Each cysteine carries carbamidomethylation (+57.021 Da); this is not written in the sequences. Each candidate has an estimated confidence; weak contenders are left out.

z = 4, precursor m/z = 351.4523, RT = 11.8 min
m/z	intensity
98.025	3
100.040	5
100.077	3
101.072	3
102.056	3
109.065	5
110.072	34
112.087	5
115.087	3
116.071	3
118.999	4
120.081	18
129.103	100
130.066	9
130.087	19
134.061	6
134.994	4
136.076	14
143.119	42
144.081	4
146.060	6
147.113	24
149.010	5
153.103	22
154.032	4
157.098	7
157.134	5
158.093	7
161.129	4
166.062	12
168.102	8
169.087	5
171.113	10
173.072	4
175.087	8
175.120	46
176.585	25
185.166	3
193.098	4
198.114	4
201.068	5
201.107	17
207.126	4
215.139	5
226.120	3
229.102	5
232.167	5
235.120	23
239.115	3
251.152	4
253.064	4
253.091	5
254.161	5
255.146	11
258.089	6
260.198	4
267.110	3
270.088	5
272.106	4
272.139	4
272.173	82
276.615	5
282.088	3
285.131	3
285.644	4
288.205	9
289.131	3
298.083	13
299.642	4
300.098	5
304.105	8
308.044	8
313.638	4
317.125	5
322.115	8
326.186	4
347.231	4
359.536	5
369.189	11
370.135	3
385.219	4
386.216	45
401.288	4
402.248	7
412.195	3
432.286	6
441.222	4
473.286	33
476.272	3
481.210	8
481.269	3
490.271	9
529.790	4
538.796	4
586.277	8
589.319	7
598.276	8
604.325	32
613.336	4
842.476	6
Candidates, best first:
1. GVAVPHTKHESIK - confident
Calculated mass: 1401.7728 Da
Explained intensity: 23%
Cleavages seen: 9 of 12
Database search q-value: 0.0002
Protein match: PTS EIIA type-2 domain-containing protein (ptsN_3, A0A2C9CFF5)
Residues: 64-76
Species: Kuenenia stuttgartiensis
Measured neutral mass: 1401.780 Da
Residues the ladder does not order: G1-V2, A3-V4, T7-K8
Assignments: 102.056 imm(E); 110.072 imm(H); 129.103 a2; 130.087 y1-NH3; 147.113 y1; 157.098 b2; 260.198 y2; 347.231 y3; 359.536 y9^3+; 476.272 y4; 481.269 y8-H2O^2+; 490.271 y8^2+; 529.790 y9-H2O^2+; 538.796 y9^2+; 613.336 y5; 842.476 y7

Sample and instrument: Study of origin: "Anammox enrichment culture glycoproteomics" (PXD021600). Species in the dataset: Candidatus Kuenenia stuttgartensis and Candidatus Brocadia sapporoensis. Sample details: material: enrichment culture biomass. The protease used was trypsin. Recorded with HCD fragmentation (instrument: Q Exactive).